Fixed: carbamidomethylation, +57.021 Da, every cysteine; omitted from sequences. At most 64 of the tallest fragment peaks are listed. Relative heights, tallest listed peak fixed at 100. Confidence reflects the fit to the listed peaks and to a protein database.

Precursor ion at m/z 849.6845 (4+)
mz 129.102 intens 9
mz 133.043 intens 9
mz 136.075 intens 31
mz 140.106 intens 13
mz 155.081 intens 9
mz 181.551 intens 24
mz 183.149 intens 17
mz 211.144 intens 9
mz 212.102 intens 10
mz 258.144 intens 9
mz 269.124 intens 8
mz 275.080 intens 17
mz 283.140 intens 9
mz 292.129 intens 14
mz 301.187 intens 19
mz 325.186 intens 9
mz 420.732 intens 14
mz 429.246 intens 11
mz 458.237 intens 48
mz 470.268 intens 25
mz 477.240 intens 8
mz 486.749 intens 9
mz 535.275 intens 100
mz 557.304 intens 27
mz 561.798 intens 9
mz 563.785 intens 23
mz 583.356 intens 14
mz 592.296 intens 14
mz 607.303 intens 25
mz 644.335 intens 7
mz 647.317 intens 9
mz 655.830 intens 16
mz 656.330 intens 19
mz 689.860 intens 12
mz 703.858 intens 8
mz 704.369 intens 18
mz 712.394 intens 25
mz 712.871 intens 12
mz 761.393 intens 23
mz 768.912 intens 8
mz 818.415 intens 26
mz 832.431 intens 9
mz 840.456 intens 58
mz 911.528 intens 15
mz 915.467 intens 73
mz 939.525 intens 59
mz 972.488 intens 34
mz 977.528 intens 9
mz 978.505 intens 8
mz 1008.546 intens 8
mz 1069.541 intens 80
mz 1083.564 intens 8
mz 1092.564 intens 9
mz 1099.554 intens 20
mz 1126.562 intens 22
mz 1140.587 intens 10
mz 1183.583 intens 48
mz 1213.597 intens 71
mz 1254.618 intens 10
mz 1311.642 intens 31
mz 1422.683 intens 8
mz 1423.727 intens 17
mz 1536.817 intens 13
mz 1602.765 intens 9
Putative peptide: RK(+56.03)ELEQVCNPIISGLYQGAGGPGPGGFGAQGPK
Posterior probability: 90%
Elemental formula: C149H235N43O46S; Monoisotopic mass: 3394.7092 Da; Intensity explained: 90%; Bonds covered: 24 of 32; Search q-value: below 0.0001; Organism: Homo sapiens; Precursor neutral mass: 3394.709 Da; Order not shown by the fragments: R1-E3, S13-L15, Y16-Q17, G28-A29, G31-K33
What each peak is:
535.275 → y12++
1069.541 → y12
915.467 → y10
1213.597 → b9
939.525 → b7
840.456 → b6
458.237 → y10++
1183.583 → y14
972.488 → y11
136.075 → imm. Y
1311.642 → y16
557.304 → y6
818.415 → y9
712.394 → b5
470.268 → b3
607.303 → b9++
563.785 → y13++
761.393 → y8
1126.562 → y13
1099.554 → b8
301.187 → y3
656.330 → y16++
704.369 → y7
1423.727 → b11
275.080 → internal CN
183.149 → internal PI-CO
655.830 → b10++
911.528 → a7
592.296 → y14++
420.732 → b6++
292.129 → internal YQ
583.356 → b4
1536.817 → b12
429.246 → y4
212.102 → internal NP
1254.618 → y15
155.081 → internal GP
283.140 → internal QGP
832.431 → b14-NH3++
258.144 → internal ISG
129.102 → y1-H2O
1602.765 → y18
133.043 → imm. C(cam)
211.144 → internal PI
647.317 → b10-NH3++
486.749 → y11++
325.186 → internal NPI
269.124 → internal GGPG
703.858 → b11-NH3++
1422.683 → y17-NH3
768.912 → b12++

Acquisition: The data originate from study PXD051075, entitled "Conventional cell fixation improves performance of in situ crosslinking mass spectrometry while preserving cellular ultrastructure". Species in the dataset: Escherichia coli and Homo sapiens. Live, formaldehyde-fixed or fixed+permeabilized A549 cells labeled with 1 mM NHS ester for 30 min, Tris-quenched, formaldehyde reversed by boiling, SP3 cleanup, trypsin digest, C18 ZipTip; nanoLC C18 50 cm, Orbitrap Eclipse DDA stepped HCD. Sample details: strain: A549; material: cells; treatment: 4% formaldehyde fixation; dose: 1 mM labeling reagent; time: 30 min labeling; medium: Ham's F-12K with 10% FBS. The protease here was trypsin. Mass spectrometer: Orbitrap Eclipse. Fragmentation method: HCD.